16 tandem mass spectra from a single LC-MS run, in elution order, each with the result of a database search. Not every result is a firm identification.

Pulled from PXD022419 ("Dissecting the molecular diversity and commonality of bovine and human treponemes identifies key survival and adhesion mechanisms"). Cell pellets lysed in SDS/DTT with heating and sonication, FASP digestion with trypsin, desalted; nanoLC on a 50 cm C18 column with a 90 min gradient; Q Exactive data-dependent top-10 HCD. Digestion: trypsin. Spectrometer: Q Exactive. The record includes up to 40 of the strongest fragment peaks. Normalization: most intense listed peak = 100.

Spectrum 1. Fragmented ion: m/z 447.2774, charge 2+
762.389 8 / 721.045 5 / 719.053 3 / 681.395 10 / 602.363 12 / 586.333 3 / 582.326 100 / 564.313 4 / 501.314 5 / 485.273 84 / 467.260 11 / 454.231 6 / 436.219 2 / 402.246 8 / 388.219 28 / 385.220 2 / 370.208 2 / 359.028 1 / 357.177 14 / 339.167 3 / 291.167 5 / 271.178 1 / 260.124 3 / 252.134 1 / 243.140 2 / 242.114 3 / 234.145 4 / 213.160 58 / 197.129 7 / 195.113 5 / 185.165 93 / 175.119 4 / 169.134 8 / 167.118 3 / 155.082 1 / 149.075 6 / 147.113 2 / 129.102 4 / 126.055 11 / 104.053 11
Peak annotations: 147.113 (y1), 234.145 (y2), 291.167 (y3), 388.219 (y4), 485.273 (y5), 243.140 (y5^2+), 582.326 (y6), 681.395 (y7), 213.160 (b2), 129.102 (y1-18), 370.208 (y4-18), 467.260 (y5-18), 564.313 (y6-18), 185.165 (a2), 155.082 (int. PG), 167.118 (int. PP-28), 169.134 (int. VP-28), 195.113 (int. PP), 197.129 (int. VP), 242.114 (int. PGS), 252.134 (int. PPG), 339.167 (int. PPGS), 436.219 (int. PPPGS)
Match: VIVPPPGSK [firm]
Modifications: none

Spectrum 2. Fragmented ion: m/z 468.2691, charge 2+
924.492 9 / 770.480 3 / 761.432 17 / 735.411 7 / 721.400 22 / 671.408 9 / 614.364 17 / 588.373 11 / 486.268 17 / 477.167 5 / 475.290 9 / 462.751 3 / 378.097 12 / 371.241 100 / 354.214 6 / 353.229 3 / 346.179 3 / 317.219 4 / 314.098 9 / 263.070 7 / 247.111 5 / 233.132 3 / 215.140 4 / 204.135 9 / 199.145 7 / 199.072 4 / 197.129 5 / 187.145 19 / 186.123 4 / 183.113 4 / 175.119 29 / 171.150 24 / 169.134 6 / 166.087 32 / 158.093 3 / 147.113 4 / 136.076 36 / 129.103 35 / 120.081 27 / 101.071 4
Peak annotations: 175.119 (y1), 721.400 (y6), 215.140 (b2), 761.432 (b7), 158.093 (y1-17), 197.129 (b2-18), 187.145 (a2), 101.071 (immonium Q), 136.076 (immonium Y)
Match: TLAAQLYR [tentative]; else TIAGAFSIR [speculative]
Another sequence also explains some of the peaks.
Probable co-eluting peptide: VM[Oxidation]DDYFKDPVR/3 at m/z 467.56, with 247.111 (b2), 371.241 (y3), 477.167 (b4), 486.268 (y4), 614.364 (y5), 924.492 (y7)

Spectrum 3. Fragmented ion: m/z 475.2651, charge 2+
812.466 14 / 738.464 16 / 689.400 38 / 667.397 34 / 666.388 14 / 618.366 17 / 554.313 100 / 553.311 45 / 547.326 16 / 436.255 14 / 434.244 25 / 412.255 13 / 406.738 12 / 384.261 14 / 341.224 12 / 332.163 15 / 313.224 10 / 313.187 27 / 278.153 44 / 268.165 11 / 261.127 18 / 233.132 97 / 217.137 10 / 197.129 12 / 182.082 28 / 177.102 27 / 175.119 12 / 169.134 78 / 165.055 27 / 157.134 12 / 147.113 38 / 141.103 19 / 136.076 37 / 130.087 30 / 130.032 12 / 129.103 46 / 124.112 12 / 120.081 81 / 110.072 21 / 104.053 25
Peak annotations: 147.113 (y1), 278.153 (y2), 434.244 (y4), 547.326 (y5), 618.366 (y6), 689.400 (y7), 261.127 (b2), 332.163 (b3), 129.103 (y1-18), 130.087 (y1-17), 197.129 (b2-64), 268.165 (b3-64), 233.132 (a2), 313.187 (int. AALG), 104.053 (immonium M)
Match: M[Oxidation]IAALGVMK [firm]
Modifications: oxidation on M1

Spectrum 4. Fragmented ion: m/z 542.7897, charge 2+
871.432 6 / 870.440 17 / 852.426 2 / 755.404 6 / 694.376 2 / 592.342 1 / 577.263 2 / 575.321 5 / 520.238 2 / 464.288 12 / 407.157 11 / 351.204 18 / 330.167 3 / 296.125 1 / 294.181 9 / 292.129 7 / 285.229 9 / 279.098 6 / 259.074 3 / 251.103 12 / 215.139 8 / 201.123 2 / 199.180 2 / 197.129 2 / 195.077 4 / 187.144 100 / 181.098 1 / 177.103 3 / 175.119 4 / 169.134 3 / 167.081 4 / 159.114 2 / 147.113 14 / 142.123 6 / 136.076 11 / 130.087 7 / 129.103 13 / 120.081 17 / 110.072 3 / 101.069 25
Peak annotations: 147.113 (y1), 294.181 (y2), 351.204 (y3), 464.288 (y4), 592.342 (y5), 755.404 (y6), 870.440 (y7), 215.139 (b2), 330.167 (b3), 129.103 (y1-18), 130.087 (y1-17), 575.321 (y5-17), 852.426 (y7-18), 197.129 (b2-18), 187.144 (a2), 251.103 (int. DY-28), 279.098 (int. DY), 292.129 (int. YQ), 407.157 (int. DYQ), 520.238 (int. LDYQ), 120.081 (immonium F), 136.076 (immonium Y)
Match: TLDYQIGFK [firm]
Modifications: none

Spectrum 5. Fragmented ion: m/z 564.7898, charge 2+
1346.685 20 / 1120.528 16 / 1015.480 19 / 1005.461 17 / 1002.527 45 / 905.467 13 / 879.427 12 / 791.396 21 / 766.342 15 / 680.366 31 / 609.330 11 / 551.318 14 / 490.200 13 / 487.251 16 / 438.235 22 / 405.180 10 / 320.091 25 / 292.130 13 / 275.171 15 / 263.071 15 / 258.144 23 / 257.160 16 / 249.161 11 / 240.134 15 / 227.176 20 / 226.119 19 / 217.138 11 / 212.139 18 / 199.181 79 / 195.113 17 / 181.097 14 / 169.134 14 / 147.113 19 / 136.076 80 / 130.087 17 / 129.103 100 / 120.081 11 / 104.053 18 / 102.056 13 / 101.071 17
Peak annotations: 609.330 (y5), 680.366 (y6), 1015.480 (y9), 258.144 (a3), 120.081 (immonium F), 136.076 (immonium Y)
Match: IGDYAFSISR [good]
Modifications: none
Probable co-eluting peptide: LLMDKDYIKEPPQELYQK/4 at m/z 563.55, with 147.113 (y1), 227.176 (b2), 275.171 (y2), 438.235 (y3), 551.318 (y4), 879.427 (b7), 905.467 (y7), 1002.527 (y8)

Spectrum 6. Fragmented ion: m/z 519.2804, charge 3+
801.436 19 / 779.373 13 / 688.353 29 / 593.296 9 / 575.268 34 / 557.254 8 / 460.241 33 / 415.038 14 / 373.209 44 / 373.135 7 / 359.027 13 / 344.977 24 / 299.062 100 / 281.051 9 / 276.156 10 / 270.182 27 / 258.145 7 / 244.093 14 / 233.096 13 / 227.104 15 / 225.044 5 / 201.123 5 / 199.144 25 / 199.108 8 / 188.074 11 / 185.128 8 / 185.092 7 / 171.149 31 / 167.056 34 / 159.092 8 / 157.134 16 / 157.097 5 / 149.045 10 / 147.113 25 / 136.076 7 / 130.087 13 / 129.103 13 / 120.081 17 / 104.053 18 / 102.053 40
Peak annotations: 147.113 (y1), 276.156 (y2), 373.209 (y3), 460.241 (y4), 575.268 (y5), 688.353 (y6), 801.436 (y7), 199.144 (b2), 270.182 (b3), 129.103 (y1-18), 130.087 (y1-17), 258.145 (y2-18), 557.254 (y5-18), 171.149 (a2), 157.097 (int. SP-28), 157.134 (int. AI-28), 185.092 (int. SP), 185.128 (int. AI), 199.108 (int. PE-28), 227.104 (int. PE), 244.093 (int. NE), 373.135 (int. NEE)
Match: VVAINEELLDSPEK [firm]
Modifications: none

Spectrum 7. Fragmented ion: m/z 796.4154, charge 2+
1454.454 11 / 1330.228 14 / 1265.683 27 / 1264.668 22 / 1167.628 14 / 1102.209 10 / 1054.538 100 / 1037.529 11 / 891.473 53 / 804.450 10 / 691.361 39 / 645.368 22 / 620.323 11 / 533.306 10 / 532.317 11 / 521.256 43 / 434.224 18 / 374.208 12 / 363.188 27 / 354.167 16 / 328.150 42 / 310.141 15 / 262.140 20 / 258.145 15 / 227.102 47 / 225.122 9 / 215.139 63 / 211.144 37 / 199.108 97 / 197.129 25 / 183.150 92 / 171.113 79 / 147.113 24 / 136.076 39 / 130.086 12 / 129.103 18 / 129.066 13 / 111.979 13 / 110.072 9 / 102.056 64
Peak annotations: 147.113 (y1), 262.140 (y2), 363.188 (y3), 434.224 (y4), 521.256 (y5), 620.323 (y6), 691.361 (y7), 804.450 (y8), 891.473 (y9), 1054.538 (y10), 1167.628 (y11), 1264.668 (y12), 199.108 (b2), 328.150 (b3), 129.103 (y1-18), 130.086 (y1-17), 1037.529 (y10-17), 310.141 (b3-18), 171.113 (a2), 183.150 (int. PI-28), 211.144 (int. PI), 227.102 (int. PE), 258.145 (int. AVS), 374.208 (int. PIY), 102.056 (immonium E), 136.076 (immonium Y)
Match: TPEPIYSLAVSATDK [firm]
Modifications: none

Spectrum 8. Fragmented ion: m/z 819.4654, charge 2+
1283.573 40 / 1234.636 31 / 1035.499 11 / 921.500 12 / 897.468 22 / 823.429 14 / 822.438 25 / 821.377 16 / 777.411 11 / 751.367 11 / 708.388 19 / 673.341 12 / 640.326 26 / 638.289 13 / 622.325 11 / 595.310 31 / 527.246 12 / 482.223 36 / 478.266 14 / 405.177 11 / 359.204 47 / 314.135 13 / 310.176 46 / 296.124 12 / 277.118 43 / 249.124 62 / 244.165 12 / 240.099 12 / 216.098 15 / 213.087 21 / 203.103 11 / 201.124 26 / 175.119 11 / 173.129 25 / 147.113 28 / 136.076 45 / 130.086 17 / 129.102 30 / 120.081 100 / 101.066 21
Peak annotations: 147.113 (y1), 897.468 (y9), 201.124 (b2), 129.102 (y1-18), 130.086 (y1-17), 822.438 (y8-18), 823.429 (y8-17), 173.129 (a2)
Match: ISVTNLLGGHSGIEIK [tentative]

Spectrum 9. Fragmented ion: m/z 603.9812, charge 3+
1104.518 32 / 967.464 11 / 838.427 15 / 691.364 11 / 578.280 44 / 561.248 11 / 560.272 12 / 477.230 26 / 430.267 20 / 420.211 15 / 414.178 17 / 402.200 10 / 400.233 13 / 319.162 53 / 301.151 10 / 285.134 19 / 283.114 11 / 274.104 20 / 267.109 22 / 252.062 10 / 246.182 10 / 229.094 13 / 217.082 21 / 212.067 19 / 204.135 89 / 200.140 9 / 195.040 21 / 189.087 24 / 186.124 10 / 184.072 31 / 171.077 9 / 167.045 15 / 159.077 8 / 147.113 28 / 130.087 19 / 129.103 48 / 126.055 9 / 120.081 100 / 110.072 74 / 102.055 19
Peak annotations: 400.233 (y4), 200.140 (a3), 110.072 (immonium H), 120.081 (immonium F)
Match: GAVNLFTDDINHIAGPR [tentative]; else TTKINLEYGEGADLTGK [speculative]
Another sequence also explains some of the peaks.

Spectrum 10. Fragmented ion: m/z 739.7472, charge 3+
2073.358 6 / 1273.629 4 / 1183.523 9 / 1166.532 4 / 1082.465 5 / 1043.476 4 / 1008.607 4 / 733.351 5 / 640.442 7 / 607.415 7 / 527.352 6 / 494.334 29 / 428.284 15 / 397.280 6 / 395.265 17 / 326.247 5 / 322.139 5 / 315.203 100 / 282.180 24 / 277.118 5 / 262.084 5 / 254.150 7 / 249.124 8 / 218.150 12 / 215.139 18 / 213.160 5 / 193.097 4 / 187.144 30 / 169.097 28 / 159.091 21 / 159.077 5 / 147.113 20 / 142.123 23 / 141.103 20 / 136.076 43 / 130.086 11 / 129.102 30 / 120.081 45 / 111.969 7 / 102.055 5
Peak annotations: 147.113 (y1), 218.150 (y2), 315.203 (y3), 428.284 (y4), 527.352 (y5), 640.442 (y6), 215.139 (b2), 1183.523 (b10), 129.102 (y1-18), 130.086 (y1-17), 254.150 (b3-18), 187.144 (a2), 141.103 (int. PA-28), 159.077 (int. TG), 169.097 (int. PA), 213.160 (int. LV), 262.084 (int. TC[Carbamidomethyl]), 282.180 (int. LPA), 322.139 (int. TGY), 326.247 (int. ILV), 395.265 (int. LPAI), 397.280 (int. AILV), 494.334 (int. PAILV), 607.415 (int. PAILVI), 102.055 (immonium E), 136.076 (immonium Y)
Match: ITGYTC[Carbamidomethyl]TKEELPAILVIPAK [good]
Modifications: carbamidomethylation on C6

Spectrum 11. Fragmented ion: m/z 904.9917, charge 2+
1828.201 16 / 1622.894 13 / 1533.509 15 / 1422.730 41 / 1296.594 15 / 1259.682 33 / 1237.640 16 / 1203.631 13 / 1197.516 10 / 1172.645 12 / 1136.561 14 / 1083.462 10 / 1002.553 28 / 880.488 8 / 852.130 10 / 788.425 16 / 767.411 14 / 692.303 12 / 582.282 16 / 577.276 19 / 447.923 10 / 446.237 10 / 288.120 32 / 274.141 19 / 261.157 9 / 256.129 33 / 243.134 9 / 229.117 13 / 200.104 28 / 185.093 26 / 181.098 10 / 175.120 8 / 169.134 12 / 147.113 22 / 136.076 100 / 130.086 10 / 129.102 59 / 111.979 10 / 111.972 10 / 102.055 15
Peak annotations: 175.120 (y1), 788.425 (y8), 1002.553 (y10), 1172.645 (y12), 1259.682 (y13), 274.141 (b3), 185.093 (b2-18), 256.129 (b3-18), 200.104 (int. AAG), 102.055 (immonium E), 136.076 (immonium Y)
Match: TTAIYSGITISAAGVEVR [good]
Modifications: none
Probable co-eluting peptide: GKPVANAEIEVEYLNYDIDMNANK/3 at m/z 904.11, with 147.113 (y1), 261.157 (y2), 446.237 (y4), 577.276 (y5), 692.303 (y6), 880.488 (b9), 1197.516 (y10), 1237.640 (b12)

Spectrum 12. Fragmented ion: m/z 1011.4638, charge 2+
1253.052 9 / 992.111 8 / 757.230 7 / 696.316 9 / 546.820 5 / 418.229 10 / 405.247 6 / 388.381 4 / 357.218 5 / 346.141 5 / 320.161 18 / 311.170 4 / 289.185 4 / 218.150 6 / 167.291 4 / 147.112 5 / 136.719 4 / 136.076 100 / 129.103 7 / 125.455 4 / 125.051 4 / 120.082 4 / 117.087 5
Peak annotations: 147.112 (y1), 218.150 (y2), 289.185 (y3), 418.229 (y4), 696.316 (y6), 320.161 (b3), 129.103 (a2), 120.082 (immonium F), 136.076 (immonium Y)
Match: VGYISQFEC[Carbamidomethyl]IEDYEAAK [good]
Modifications: carbamidomethylation on C9

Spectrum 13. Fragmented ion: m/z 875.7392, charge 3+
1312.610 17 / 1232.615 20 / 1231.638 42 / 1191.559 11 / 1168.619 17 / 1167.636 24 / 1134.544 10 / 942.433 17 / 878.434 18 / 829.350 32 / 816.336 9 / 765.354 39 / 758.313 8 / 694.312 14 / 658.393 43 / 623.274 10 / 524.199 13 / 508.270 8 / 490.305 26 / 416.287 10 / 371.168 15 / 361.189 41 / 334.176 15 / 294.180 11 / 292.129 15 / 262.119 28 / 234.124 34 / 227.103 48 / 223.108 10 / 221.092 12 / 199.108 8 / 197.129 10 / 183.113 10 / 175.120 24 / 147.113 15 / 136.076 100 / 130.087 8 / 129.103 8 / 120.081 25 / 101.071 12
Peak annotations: 175.120 (y1), 758.313 (y6), 829.350 (y7), 942.433 (y8), 262.119 (b2), 361.189 (b3), 623.274 (y5-64), 694.312 (y6-64), 765.354 (y7-64), 878.434 (y8-64), 234.124 (a2), 292.129 (int. GFS), 101.071 (immonium Q), 120.081 (immonium F), 136.076 (immonium Y)
Match: NFVYQGGFSDIAAGQQIAASM[Oxidation]YDR [good]
Modifications: oxidation on M21

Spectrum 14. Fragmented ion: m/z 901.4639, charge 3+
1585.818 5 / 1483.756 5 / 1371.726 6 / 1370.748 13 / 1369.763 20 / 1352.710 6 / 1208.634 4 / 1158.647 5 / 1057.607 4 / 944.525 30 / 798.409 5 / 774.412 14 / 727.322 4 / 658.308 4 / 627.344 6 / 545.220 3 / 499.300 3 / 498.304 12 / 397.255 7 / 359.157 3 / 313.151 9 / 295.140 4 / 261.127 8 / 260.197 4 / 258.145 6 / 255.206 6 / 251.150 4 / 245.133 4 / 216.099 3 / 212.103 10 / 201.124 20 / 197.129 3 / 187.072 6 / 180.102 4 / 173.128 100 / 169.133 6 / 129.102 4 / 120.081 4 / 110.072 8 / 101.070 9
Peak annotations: 260.197 (y2), 397.255 (y3), 498.304 (y4), 627.344 (y5), 774.412 (y6), 944.525 (y8), 1057.607 (y9), 1158.647 (y10), 1369.763 (y12), 201.124 (b2), 258.145 (b3), 129.102 (y1-18), 1352.710 (y12-17), 727.322 (b8-18), 173.128 (a2), 187.072 (int. GE), 212.103 (int. NP), 216.099 (int. TN), 251.150 (int. HI), 261.127 (int. LM[Oxidation]), 295.140 (int. TNP-18), 313.151 (int. TNP), 359.157 (int. DTAA), 110.072 (immonium H), 120.081 (immonium F)
Match: TVGEDTAALM[Oxidation]LTNPNTLGLFETHIK [good]
Modifications: oxidation on M10

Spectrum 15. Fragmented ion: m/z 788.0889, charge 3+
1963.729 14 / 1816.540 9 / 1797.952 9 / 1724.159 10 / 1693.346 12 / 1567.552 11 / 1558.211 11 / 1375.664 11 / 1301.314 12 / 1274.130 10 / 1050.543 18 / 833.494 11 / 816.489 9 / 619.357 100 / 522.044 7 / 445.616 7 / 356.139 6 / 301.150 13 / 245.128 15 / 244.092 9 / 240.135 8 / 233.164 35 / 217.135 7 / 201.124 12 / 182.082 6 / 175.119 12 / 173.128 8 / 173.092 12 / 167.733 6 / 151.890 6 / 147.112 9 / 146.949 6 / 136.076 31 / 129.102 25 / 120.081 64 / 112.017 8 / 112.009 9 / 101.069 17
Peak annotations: 175.119 (y1), 619.357 (y5), 833.494 (y7), 1050.543 (y9), 173.092 (b2), 301.150 (b3), 245.128 (y2-17), 1375.664 (y12-17), 173.128 (int. IS-28), 201.124 (int. IS), 244.092 (int. NE), 120.081 (immonium F)
Match: TAQVSAVISLVNEGC[Carbamidomethyl]TIPFISR [good]
Modifications: carbamidomethylation on C15

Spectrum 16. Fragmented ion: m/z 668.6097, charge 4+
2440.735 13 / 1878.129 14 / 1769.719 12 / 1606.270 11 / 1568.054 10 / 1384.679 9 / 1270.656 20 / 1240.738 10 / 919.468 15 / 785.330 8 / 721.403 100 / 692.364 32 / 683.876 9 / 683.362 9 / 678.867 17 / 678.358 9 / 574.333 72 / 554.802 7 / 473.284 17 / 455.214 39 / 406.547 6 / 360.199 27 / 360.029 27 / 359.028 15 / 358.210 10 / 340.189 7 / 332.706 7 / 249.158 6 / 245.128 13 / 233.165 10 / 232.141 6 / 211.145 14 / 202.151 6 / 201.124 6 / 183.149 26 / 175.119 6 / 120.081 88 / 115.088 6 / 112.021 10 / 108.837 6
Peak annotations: 175.119 (y1), 232.141 (y2), 360.199 (y3), 473.284 (y4), 574.333 (y5), 721.403 (y6), 785.330 (b7), 1270.656 (b11), 692.364 (b12^2+), 919.468 (b16^2+), 683.362 (b12-18^2+), 183.149 (int. LP-28), 211.145 (int. LP), 245.128 (int. PF), 340.189 (int. PIE), 358.210 (int. PFL), 455.214 (int. PIED), 120.081 (immonium F)
Match: DPVRDSDKPFLLPIEDIFTIQGR [good]
Modifications: none